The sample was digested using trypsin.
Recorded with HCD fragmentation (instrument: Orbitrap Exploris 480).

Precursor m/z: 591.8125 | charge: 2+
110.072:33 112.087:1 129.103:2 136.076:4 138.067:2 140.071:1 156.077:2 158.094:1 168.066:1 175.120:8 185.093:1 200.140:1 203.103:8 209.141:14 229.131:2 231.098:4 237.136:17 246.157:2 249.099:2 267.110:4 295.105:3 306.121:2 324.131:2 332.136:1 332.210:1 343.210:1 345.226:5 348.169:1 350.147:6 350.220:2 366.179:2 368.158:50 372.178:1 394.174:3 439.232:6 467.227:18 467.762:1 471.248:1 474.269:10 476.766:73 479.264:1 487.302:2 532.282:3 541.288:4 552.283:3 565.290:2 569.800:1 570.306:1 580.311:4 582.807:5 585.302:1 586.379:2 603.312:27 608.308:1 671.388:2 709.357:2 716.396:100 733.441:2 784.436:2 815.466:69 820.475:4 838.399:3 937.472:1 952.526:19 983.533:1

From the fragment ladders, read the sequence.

Precursor at m/z 591.8125 and 2+, hence neutral mass 1181.610 Da.

We read the y series from the C-terminus, starting from water plus a proton (19.018):
y1 175.120: +156.102 = R
y2 246.157: +71.037 = A
y3 345.226: +99.069 = V
y4 474.269: +129.043 = E
y5 603.312: +129.043 = E
y6 716.396: +113.084 = L/I
y7 815.466: +99.070 = V
y8 952.526: +137.060 = H
The whole peptide (MH+) lies 230.09 above the last y ion, matching a mass that would fit E + T, or M + V

b ions: N-terminus first, starting mass one proton (1.007):
b2 231.098: +230.091 = a mass that would fit E + T, or M + V
b3 368.158: +137.060 = H
b4 467.227: +99.069 = V
b5 580.311: +113.084 = L/I
b6 709.357: +129.046 = E
b7 838.399: +129.042 = E
b8 937.472: +99.073 = V
Step from the last b ion to MH+ less water: 227.14 = a mass that would fit A + R, or L/I + N, or Q + V

Putting the steps together: [230.091 Da]HVLEEVAR. This is not a full sequence. L is written for L/I.

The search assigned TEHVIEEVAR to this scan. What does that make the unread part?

The gap of 230.091 is TE, calculated 230.090.
Its calculated mass is 1181.604 Da, and the precursor gives 1181.610.

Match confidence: 99%
Marked peaks: 716.396 y6 | 476.766 y8++ | 815.466 y7 | 368.158 b3 | 110.072 immonium H | 603.312 y5 | 952.526 y8 | 467.227 b4 | 237.136 HV internal | 209.141 HV-CO internal | 474.269 y4 | 203.103 a2 | 175.120 y1 | 350.147 b3-H2O | 439.232 a4 | 345.226 y3 | 582.807 prec-H2O++ | 541.288 y9++ | 580.311 b5 | 267.110 EH internal | 231.098 b2 | 532.282 y9-H2O++ | 838.399 b7 | 249.099 EH-H2O internal | 246.157 y2 | 366.179 EHV internal | 709.357 b6 | 229.131 y2-NH3 | 350.220 HVI internal | 467.762 y8-H2O++ | 585.302 y5-H2O | 372.178 IEE internal | 471.248 VIEE internal | 937.472 b8 | 479.264 EHVI internal | 158.094 y1-NH3 | 348.169 EHV-H2O internal | 112.087 immonium R-NH3